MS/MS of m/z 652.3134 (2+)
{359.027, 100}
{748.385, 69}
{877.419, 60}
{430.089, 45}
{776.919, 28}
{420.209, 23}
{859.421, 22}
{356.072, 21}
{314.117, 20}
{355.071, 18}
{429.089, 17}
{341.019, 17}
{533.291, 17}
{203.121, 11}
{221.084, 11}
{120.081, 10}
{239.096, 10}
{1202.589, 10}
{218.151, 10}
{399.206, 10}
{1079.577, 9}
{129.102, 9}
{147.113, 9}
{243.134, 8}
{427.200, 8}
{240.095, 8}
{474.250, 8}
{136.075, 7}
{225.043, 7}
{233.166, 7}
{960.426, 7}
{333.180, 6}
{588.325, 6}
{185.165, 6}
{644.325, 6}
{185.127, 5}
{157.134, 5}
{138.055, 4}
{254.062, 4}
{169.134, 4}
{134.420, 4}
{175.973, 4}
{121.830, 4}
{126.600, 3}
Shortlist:
#1 (pyro)-QMALESQLSDAK, 0.99
Error: -0.2 ppm
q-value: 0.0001
Stretches of unproven order: Q1-A3, S6-Q7
Explained peaks: 147.113 [y1], 218.151 [y2], 333.180 [y3], 420.209 [y4], 533.291 [y5], 748.385 [y7], 877.419 [y8], 314.117 [b3], 427.200 [b4], 129.102 [y1-H2O], 644.325 [y6-NH3], 859.421 [y8-H2O], 399.206 [a4]

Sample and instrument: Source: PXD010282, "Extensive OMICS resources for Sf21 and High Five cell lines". The study's record names Spodoptera frugiperda and Trichoplusia ni. Experimental condition: strain: High Five; material: cells; extract: tryptic peptides, high pH reversed-phase prefractionated; method: MaxQuant Andromeda peak list, HCD FTMS. Protein digestion was performed with trypsin. Multiply charged fragments may be listed at their singly charged m/z, since the data were charge-deconvoluted.